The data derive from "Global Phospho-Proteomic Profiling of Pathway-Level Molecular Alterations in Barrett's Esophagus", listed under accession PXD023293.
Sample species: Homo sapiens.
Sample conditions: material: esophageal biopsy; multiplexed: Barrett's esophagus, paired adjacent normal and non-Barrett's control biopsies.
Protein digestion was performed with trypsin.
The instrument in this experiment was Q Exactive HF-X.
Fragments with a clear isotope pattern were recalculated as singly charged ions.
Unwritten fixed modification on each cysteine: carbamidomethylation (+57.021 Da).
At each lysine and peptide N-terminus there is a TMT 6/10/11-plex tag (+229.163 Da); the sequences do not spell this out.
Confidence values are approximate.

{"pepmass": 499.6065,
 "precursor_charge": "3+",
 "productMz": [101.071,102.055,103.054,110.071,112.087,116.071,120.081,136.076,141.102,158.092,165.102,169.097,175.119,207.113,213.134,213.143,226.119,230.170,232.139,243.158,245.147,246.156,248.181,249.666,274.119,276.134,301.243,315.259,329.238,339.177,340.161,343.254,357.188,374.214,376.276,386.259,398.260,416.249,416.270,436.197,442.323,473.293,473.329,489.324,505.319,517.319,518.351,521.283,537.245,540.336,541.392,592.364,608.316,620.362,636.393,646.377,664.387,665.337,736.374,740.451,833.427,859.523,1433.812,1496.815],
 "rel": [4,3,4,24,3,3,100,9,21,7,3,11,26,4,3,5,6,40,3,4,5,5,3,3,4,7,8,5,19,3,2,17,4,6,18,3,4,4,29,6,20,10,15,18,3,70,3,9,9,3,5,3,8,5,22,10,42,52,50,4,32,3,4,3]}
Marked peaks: y1 (175.119), y2 (246.156), y3 (374.214), y4 (521.283), y5 (608.316), y6 (665.337), y7 (736.374), y8 (833.427), b1 (329.238), b2 (416.270), b3 (517.319), b4 (664.387), y1-NH3 (158.092), y3-NH3 (357.188), b2-H2O (398.260), b4-H2O (646.377), a1 (301.243), a3 (489.324), a4 (636.393), precursor (1496.815), int PA-CO (141.102), int PA (169.097), int PAG (226.119), int FQ (276.134), Q immonium (101.071), R-NH3 immonium (112.087), F immonium (120.081), whole tag (230.170)
Peptide matches: {"VSTFPAGSFQAR": "very high, 99%"}
Modifications: only the fixed ones | Calculated monoisotopic mass: 1495.7986 Da | Precursor mass error: -0.6 ppm | Cleavages seen: 11 of 11 | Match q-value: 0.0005 | Protein match: Nectin-4 (NECTIN4, Q96NY8) | Organism: Homo sapiens | Order not shown by the fragments: none